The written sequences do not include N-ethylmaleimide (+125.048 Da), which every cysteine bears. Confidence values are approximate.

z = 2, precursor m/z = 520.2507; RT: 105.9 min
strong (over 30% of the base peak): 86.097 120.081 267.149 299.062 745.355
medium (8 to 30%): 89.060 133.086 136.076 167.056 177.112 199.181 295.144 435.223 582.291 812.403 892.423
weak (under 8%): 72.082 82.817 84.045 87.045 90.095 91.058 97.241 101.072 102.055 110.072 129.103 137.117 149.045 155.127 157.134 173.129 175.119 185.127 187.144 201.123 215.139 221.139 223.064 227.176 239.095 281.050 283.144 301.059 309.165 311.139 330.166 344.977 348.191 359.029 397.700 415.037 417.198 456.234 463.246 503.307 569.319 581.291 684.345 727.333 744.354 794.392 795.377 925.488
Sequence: FFYFSYR[Label:13C(6)15N(4)]
P(correct): 99%
Chemical formula: C48[13C]6H64N6[15N]4O11
Calculated monoisotopic mass: 1038.4839 Da
Error: +2.9 ppm
Intensity explained: 49%
Cleavages seen: 6 of 6
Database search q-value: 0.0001
Source protein: Phosphatidylinositol-3-phosphatase SAC1 (Sac1, Q9W0I6)
Residues whose order the peaks leave open: none
Peak identities: y1 185.127 | y2 348.191 | y3 435.223 | y4 582.291 | y5 745.355 | y6 892.423 | b2 295.144 | a2 267.149 | internal FY-CO 283.144 | internal FY 311.139 | immonium F 120.081 | immonium Y 136.076

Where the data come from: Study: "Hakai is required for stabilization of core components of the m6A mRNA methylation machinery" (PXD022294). The analysed material came from Drosophila melanogaster. Recorded for this sample: strain: S2R+; material: cells; silac mix: Hakai knockdown (heavy) vs lacZ control knockdown (light), forward. Digestion: trypsin. Precursors were fragmented using HCD; instrument: Q Exactive Plus.